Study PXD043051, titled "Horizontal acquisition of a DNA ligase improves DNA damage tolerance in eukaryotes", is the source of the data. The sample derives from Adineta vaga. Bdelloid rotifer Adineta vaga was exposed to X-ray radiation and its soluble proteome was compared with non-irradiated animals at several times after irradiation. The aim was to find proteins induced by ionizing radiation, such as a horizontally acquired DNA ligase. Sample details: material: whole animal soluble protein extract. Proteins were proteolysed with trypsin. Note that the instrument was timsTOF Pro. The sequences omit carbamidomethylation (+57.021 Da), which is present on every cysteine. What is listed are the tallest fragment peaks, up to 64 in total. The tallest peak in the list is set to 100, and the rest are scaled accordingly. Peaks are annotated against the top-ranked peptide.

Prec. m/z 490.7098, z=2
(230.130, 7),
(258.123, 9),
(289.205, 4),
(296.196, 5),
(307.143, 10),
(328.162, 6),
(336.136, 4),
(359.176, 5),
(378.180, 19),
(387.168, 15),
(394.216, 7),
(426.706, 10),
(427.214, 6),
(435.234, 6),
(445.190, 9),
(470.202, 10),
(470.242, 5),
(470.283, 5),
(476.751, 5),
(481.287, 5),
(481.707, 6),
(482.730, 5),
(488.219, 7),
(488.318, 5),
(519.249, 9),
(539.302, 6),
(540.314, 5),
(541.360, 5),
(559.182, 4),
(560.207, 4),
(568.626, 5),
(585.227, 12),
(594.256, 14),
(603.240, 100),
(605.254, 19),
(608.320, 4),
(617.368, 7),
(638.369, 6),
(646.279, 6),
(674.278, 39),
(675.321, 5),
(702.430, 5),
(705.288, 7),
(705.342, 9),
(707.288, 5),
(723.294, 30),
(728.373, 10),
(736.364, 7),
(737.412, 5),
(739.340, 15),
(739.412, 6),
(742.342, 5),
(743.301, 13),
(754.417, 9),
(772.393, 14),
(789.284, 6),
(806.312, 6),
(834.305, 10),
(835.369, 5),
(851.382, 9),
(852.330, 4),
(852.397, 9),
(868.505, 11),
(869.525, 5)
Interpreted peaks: 603.240 b5 | 674.278 b6 | 378.180 y3 | 387.168 b3 | 594.256 y5 | 585.227 b5-H2O | 307.143 y2 | 834.305 b7 | 470.202 b4-H2O | 258.123 b2-H2O | 705.288 y6 | 488.219 b4 | 646.279 a6 | 481.707 precursor-H2O(2+) | 806.312 a7
Best match: QFE(-18.01)TDACK
Estimated confidence: low